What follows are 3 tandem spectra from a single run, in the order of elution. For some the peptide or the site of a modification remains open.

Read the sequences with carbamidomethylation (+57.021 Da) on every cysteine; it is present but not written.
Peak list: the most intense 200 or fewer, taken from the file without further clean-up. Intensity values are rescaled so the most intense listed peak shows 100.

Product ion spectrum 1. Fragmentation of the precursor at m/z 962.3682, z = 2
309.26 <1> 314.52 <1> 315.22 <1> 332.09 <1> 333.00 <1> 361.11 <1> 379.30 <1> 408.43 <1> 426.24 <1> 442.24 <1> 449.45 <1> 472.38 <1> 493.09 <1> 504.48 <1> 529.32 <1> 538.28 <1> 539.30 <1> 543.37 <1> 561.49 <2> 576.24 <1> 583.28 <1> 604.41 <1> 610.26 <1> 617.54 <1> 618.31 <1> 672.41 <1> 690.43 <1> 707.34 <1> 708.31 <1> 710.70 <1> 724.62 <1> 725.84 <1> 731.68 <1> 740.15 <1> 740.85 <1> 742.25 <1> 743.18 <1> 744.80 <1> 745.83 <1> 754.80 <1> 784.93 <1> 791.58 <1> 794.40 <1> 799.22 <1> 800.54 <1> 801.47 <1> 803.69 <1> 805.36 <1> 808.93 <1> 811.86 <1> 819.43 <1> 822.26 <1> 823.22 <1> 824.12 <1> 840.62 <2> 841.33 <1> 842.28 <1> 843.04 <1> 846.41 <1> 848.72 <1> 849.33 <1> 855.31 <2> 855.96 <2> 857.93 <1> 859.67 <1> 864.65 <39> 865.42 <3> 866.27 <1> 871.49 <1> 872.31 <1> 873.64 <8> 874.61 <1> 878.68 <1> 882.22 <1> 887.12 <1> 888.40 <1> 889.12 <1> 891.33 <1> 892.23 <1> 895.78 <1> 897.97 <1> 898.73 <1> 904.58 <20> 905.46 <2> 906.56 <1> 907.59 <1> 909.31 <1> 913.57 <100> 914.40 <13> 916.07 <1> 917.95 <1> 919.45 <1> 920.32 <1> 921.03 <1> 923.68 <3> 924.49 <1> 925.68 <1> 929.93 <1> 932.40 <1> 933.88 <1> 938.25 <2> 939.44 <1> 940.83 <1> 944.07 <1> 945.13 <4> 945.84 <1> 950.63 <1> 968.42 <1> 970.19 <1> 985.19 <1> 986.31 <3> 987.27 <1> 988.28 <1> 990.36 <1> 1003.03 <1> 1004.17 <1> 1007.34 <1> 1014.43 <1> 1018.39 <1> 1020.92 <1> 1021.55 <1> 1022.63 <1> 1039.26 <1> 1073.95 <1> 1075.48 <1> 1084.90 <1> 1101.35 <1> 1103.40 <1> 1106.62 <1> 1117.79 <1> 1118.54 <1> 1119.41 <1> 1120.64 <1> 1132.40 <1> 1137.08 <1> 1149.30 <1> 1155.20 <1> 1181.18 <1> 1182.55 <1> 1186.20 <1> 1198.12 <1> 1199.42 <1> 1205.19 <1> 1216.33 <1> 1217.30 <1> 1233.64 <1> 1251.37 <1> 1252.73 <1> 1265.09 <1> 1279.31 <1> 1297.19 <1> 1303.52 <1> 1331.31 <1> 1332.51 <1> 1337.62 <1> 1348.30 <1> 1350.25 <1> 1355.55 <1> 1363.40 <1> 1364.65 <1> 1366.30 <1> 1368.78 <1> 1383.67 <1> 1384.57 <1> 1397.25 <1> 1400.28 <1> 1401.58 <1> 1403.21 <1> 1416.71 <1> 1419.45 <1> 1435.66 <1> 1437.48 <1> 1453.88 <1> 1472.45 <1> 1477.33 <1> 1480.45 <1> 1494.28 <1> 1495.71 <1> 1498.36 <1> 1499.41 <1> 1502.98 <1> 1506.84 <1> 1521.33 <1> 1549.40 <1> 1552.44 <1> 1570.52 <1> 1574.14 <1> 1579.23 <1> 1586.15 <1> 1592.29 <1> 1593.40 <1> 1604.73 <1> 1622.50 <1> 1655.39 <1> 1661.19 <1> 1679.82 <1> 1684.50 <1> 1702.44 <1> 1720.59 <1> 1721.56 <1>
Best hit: (-17.03)-QKSVS(+79.97)DDDS(+79.97)EETQKGK
Match confidence: 50%
Runners-up: (-17.03)-QKS(+79.97)VSDDDS(+79.97)EETQKGK, probability 25%; (-17.03)-QKSVS(+79.97)DDDSEET(+79.97)QKGK, probability 5%; anything else, probability 20%
Protein's organism: Mus musculus
Peak identities for the first candidate: p-H3PO4++ = 913.57, y8 = 986.31, y8 iso1 = 987.27

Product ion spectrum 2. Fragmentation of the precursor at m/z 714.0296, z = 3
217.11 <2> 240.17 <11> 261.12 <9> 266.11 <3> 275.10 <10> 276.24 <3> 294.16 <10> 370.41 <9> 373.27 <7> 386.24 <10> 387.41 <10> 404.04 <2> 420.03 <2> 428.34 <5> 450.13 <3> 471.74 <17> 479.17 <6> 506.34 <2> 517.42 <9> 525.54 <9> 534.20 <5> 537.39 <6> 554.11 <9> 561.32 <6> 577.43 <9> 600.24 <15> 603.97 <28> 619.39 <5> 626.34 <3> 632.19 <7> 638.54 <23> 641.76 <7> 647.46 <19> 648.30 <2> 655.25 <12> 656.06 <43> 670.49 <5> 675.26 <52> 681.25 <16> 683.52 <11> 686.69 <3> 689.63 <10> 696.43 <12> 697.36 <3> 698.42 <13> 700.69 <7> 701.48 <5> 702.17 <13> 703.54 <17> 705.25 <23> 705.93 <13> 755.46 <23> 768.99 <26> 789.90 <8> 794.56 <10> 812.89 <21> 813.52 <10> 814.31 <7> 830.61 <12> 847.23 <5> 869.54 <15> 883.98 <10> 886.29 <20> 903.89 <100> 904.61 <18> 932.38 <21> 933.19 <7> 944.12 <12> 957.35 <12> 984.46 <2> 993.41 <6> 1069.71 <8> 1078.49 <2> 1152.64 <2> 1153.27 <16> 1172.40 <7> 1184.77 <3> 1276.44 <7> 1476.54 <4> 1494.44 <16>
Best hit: FWDLERGENYILSLQEK
Match confidence: 99%
Chemical formula: C98H146N24O30
Backbone bonds with an ion: 7 of 16
Protein's organism: Mus musculus
Peak identities: y3-H2O = 386.24, y3 = 404.04, y4 or b8++ = 517.42, y9++ = 554.11, y11-H2O++ = 638.54, b10++ = 656.06, b11-H2O++ = 703.54, b12++ = 768.99, y13++ = 789.90, y7-NH3 = 813.52, y7 = 830.61, b7-H2O = 886.29, y15++ = 903.89, y8 = 993.41

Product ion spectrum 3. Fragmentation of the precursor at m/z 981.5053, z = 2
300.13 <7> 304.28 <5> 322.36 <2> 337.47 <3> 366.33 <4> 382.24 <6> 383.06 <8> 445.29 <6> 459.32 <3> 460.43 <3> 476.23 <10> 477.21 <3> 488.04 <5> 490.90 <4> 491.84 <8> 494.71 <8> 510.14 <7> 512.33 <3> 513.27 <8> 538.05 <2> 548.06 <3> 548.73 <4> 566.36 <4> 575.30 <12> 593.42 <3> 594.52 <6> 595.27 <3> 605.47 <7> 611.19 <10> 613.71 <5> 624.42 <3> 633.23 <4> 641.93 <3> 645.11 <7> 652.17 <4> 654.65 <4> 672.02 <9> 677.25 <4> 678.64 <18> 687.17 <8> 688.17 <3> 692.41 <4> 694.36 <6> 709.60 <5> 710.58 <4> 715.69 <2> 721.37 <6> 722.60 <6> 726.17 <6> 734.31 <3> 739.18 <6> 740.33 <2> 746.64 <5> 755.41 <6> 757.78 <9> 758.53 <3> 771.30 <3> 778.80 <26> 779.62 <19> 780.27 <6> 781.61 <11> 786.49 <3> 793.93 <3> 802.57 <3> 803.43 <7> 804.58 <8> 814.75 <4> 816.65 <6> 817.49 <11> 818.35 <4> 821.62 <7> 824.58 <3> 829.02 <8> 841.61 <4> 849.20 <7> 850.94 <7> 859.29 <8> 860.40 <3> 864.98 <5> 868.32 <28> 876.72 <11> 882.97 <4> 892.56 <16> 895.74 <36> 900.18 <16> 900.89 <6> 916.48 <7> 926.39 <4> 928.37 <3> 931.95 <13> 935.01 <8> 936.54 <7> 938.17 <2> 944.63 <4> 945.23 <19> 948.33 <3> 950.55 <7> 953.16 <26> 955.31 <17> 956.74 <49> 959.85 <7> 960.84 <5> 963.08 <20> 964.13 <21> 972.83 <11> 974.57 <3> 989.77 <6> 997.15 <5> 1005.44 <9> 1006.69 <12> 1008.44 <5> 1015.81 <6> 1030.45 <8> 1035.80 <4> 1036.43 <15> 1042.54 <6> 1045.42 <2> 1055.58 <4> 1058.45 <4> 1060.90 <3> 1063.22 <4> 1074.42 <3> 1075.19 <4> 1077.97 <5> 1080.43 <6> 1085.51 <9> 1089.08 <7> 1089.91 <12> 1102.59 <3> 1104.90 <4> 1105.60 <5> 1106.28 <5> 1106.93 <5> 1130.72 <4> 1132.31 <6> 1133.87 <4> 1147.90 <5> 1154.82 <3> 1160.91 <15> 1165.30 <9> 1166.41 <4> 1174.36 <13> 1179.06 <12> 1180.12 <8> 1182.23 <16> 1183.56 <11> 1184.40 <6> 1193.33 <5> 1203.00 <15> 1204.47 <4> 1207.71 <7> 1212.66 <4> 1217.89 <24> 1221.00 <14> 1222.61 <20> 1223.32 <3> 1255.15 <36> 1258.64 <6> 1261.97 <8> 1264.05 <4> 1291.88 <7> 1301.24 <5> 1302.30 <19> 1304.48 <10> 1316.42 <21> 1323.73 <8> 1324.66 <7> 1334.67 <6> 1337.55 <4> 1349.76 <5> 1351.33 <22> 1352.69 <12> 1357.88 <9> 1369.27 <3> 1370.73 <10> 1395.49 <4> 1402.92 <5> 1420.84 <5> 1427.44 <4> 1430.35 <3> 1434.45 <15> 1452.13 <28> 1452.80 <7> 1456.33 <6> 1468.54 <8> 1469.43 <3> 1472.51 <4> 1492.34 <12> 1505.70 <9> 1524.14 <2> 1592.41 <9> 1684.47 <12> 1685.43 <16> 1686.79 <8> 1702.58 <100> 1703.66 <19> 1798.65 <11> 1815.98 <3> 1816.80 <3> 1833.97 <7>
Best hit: (-17.03)-QVGNKTECGLLGFVTDLK
Match confidence: 99%
Chemical formula: C86H140N22O28S
Backbone bonds with an ion: 10 of 17
Protein's organism: Mus musculus
Peak identities: y4 = 476.23, y4 iso1 = 477.21, b5 = 510.14, y5 = 575.30, b6 = 611.19, y8 = 892.56, b8 = 900.18, y9 = 1005.44, b11 = 1183.56, b11 iso1 = 1184.40, y11 = 1222.61, b14-H2O = 1468.54, b14-H2O iso1 = 1469.43, b16 = 1702.58, b16 iso1 = 1703.66, b17-NH3 = 1798.65

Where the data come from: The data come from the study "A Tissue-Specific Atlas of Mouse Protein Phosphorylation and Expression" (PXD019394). Taxon: Mus musculus. Experimental condition: run type: fraction series; material: testis; extract: phosphopeptides, SCX-IMAC enrichment; fraction: 11. The enzyme used for digestion was trypsin. Run on LTQ Orbitrap, fragmented with CID. MS2 resolution: low (0.5 m/z tolerance).